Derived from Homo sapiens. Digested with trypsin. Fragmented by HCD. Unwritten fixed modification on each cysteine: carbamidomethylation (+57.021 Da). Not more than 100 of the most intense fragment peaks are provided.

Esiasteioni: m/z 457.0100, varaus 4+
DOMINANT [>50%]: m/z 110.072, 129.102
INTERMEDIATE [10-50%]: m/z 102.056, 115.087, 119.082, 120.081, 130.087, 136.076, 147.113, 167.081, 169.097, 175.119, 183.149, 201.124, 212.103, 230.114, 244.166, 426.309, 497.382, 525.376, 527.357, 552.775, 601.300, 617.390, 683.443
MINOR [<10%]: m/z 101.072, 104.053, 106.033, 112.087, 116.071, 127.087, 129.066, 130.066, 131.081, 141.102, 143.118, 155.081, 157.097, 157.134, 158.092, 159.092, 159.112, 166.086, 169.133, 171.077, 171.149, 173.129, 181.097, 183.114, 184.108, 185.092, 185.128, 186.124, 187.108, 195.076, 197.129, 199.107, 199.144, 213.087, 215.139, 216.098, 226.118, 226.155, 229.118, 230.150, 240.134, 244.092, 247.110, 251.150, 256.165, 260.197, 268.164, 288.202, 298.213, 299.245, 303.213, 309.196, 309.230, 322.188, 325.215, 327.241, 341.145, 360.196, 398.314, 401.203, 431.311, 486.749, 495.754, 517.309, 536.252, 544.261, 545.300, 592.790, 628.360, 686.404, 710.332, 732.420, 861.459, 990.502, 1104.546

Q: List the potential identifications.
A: KVVVVVPNEEDWKKR
Conf.: 0.90

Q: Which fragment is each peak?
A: 175.12 y1; 303.21 y2; 431.31 y3; 617.39 y4; 309.20 y4^2+; 732.42 y5; 861.46 y6; 990.50 y7; 495.75 y7^2+; 1104.55 y8; 552.78 y8^2+; 601.30 y9^2+; 401.20 y9^3+; 327.24 b3; 426.31 b4; 525.38 b5; 158.09 y1-NH3; 486.75 y7-H2O^2+; 544.26 y8-NH3^2+; 592.79 y9-NH3^2+; 309.23 b3-H2O; 299.25 a3; 398.31 a4; 497.38 a5; 298.21 internal VVV; 341.15 internal PNE; 102.06 immonium E; 112.09 immonium R-NH3; 159.09 immonium W

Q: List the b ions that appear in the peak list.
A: b3, b4 and b5.

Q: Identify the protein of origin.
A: Heterogeneous nuclear ribonucleoprotein U-like protein 2 (HNRNPUL2, Q1KMD3), residues 558 to 572.

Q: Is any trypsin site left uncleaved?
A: The number of missed sites is 3: after K1, K13 and K14.